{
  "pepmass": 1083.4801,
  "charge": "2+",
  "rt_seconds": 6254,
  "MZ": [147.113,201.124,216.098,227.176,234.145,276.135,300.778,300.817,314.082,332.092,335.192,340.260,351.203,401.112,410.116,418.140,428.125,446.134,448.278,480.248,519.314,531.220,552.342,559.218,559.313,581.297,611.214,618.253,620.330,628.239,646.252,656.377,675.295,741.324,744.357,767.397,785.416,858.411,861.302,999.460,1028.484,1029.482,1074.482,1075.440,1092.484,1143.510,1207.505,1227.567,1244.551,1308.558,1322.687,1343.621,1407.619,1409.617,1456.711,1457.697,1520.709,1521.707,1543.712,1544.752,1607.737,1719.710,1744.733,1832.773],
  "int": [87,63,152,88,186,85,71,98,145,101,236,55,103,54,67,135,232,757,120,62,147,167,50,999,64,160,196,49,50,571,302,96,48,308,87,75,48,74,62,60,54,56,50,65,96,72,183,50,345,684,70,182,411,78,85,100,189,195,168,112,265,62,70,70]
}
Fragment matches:
147.113	y1
234.145	y2
335.192	y3
448.278	y4
519.314	y5
656.377	y6
785.416	y7
1092.484	y9
1207.505	y10
1308.558	y11
1407.619	y12
1520.709	y13
1607.737	y14
332.092	b3
446.134	b4
559.218	b5
646.252	b6
858.411	b8
1074.482	b10
767.397	y7-H2O
1028.484	y9-CH4SO
1143.510	y10-CH4SO
1343.621	y12-CH4SO
1456.711	y13-CH4SO
314.082	b3-H2O
428.125	b4-H2O
628.239	b6-H2O
741.324	b7-H2O
418.140	a4
531.220	a5
618.253	a6
201.124	LS internal
216.098	TN internal
1029.482	y9-CH4SO 13C
1521.707	y13 13C
Proposed peptides:
1. C(pyrocam)STNLSLVTDC(cam)M(ox)EHALTSK [0.70]
2. none of these [0.30]
Precursor neutral mass: 2164.946 Da

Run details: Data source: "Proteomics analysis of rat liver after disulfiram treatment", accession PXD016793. The sample originates from Rattus norvegicus. Proteins were subjected to digestion with trypsin. How were the spectra acquired? On Q Exactive, using HCD.